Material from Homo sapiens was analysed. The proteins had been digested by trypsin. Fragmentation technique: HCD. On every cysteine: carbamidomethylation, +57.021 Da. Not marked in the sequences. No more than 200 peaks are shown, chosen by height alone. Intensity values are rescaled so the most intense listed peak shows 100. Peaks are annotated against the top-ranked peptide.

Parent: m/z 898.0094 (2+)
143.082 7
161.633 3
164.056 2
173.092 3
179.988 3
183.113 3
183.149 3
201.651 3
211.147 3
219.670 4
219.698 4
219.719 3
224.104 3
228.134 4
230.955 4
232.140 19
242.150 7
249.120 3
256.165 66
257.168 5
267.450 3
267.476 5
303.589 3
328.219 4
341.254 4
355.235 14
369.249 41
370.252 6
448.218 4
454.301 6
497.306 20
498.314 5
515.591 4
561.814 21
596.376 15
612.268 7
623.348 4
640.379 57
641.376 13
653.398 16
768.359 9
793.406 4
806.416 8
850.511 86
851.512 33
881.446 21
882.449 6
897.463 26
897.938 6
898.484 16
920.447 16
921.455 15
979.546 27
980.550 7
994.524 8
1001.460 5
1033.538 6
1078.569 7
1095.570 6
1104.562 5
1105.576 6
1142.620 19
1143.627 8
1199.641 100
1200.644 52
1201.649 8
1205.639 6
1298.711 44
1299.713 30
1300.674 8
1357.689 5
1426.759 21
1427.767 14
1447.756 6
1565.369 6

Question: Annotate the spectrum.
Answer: [(1199.641, "y11+"), (850.511, "y8+"), (256.165, "b2+"), (640.379, "y6+"), (1200.644, "y11+ isotope"), (1298.711, "y12+"), (369.249, "b3+"), (851.512, "y8+ isotope"), (1299.713, "y12+ isotope"), (1426.759, "y13+"), (497.306, "b4+"), (232.140, "y2+"), (1142.620, "y10+"), (653.398, "b6+"), (596.376, "b5+"), (355.235, "int(LIQ)"), (1427.767, "y13+ isotope"), (641.376, "y6+ isotope"), (1143.627, "y10+ isotope"), (1201.649, "y11+ 2nd isotope"), (242.150, "int(IQ)"), (143.082, "b1+"), (454.301, "int(LIQV)"), (370.252, "b3+ isotope"), (498.314, "b4+ isotope"), (257.168, "b2+ isotope"), (623.348, "y6-NH3+"), (341.254, "a3+"), (448.218, "int(QVGY)"), (228.134, "int(QV)")]

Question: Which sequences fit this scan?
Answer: (carb)-VLIQVGYEPLPPTIGR
Match confidence: 99%